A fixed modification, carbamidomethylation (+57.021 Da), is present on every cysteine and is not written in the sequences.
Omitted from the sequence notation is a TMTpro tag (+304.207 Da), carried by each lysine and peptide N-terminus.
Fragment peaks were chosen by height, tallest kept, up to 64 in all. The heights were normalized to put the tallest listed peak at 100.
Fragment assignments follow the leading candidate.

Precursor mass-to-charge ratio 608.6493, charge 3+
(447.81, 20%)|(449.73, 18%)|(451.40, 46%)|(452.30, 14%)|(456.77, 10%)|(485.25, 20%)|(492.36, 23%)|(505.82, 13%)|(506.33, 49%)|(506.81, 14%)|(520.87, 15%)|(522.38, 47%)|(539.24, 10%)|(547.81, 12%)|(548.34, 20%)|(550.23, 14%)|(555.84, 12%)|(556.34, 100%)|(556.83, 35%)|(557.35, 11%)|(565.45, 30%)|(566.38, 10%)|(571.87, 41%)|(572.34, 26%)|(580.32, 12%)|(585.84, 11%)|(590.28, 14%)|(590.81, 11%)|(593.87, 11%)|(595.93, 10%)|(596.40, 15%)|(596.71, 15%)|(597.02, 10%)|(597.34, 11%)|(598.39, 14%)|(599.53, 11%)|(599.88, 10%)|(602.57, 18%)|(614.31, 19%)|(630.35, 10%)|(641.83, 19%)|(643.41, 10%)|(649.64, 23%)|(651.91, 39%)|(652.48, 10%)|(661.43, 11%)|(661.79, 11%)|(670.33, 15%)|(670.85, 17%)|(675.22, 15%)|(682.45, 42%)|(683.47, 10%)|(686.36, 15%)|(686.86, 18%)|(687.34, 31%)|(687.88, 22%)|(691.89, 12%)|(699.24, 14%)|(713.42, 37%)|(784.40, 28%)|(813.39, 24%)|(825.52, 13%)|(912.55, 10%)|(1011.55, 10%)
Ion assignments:
m/z 485.25: y3
m/z 520.87: b6^2
m/z 556.34: b7^2
m/z 565.45: b2
m/z 566.38: b2 iso1
m/z 614.31: y4
m/z 630.35: y10^2
m/z 686.86: y11^2
m/z 713.42: y5
m/z 784.40: y6
m/z 825.52: b11^2
m/z 912.55: b5 or y7
Best candidate: FLPSYQAVEYM[+15.9949]R
Certainty: 99%
Molecular formula: C78[13C]7H127N17[15N]2O23S; Error: +0.7 ppm; Intensity explained: 25%; Bonds covered: 7 of 11; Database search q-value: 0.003; Protein's organism: Macaca mulatta; Precursor neutral mass: 1822.926 Da

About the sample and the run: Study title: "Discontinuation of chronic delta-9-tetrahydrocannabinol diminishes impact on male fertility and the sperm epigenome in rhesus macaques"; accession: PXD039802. Sample: Macaca mulatta. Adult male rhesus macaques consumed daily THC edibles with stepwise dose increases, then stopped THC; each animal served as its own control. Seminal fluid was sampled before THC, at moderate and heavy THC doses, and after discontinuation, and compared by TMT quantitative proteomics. Conditions of this sample: run type: fraction series; material: seminal fluid; mixed conditions: pre-THC, moderate THC, heavy THC and post-discontinuation samples plus pooled reference. Digestion enzyme: trypsin. Instrument: Orbitrap Fusion. The fragment scans are low resolution (about ±0.5 m/z).